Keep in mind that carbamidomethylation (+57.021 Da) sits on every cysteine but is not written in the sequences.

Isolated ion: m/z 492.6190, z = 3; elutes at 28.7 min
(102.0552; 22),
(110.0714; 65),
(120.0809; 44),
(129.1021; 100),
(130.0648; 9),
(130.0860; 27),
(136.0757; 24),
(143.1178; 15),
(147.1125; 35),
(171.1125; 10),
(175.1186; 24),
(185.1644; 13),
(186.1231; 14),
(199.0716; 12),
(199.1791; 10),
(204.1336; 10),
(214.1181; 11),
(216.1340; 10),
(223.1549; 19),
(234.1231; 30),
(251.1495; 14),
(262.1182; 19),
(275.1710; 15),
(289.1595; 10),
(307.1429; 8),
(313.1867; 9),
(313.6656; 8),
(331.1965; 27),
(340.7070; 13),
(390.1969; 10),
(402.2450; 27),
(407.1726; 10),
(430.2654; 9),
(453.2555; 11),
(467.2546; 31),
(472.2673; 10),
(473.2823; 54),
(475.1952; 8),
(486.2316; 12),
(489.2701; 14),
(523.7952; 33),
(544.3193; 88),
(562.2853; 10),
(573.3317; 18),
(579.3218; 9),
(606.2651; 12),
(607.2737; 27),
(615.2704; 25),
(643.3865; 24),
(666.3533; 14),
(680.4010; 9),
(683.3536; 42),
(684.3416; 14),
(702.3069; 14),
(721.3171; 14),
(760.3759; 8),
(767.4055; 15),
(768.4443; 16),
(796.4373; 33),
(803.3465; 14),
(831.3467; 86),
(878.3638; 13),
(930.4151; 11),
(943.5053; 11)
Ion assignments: 147.11 -> y1; 331.20 -> y3; 430.27 -> y4; 680.40 -> y6; 340.71 -> y6^2+; 683.35 -> b7; 796.44 -> b8; 467.25 -> b9^2+; 523.80 -> b10^2+; 573.33 -> b11^2+; 129.10 -> y1-H2O; 130.09 -> y1-NH3; 216.13 -> y2-H2O; 313.19 -> y3-H2O; 768.44 -> a8; 110.07 -> Imm-H
Top hit: RINGAGNIHLVPSK 90%
Modified residues: none | Share of listed intensity explained: 35% | Backbone bonds with an ion: 6 of 13 | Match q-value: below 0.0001 | Neutral mass: 1474.835 Da | Stretches of unproven order: R1-N7, P12-S13
Probably mixed in: REEAESEVAALNR, charge 3, m/z 491.91; its peaks: 175.12 -> y1; 289.16 -> y2; 402.25 -> y3; 473.28 -> y4; 486.23 -> b4; 544.32 -> y5; 615.27 -> b5; 643.39 -> y6; 702.31 -> b6; 831.35 -> b7; 930.42 -> b8

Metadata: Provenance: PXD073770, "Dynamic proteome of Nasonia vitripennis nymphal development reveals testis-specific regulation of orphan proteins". Derived from Nasonia vitripennis. Digestion enzyme: trypsin. The peptides were measured on Q Exactive HF.